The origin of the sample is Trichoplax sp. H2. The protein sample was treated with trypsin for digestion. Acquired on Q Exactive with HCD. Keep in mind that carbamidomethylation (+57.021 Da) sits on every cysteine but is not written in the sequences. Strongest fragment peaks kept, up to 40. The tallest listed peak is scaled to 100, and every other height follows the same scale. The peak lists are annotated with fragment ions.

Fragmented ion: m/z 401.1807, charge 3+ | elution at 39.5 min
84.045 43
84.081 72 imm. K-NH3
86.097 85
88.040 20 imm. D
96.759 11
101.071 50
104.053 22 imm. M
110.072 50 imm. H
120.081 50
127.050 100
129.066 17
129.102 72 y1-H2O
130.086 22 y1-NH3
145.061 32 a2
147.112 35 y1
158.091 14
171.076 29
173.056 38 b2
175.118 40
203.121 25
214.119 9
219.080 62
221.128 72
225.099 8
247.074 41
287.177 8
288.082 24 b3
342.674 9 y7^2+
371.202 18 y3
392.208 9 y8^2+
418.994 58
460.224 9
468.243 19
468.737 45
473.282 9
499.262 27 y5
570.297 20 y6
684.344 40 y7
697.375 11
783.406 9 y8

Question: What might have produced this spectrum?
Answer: GDDMVNAGASHK
Confidence: 0.99
Alternative assignments: none